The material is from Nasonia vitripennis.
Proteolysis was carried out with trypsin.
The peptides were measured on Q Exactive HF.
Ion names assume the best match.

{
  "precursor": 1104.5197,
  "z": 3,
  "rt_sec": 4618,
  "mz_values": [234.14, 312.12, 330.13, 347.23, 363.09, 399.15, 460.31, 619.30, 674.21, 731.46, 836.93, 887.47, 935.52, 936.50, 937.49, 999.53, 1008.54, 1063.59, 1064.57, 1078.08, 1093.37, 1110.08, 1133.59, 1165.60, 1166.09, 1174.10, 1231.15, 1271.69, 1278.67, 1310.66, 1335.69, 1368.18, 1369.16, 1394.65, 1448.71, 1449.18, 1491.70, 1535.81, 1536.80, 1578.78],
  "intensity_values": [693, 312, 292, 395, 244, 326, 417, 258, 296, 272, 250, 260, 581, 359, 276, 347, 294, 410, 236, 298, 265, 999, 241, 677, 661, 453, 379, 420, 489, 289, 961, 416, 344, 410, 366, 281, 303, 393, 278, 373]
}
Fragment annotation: none
Shortlist: not identified
Neutral mass: 3310.537 Da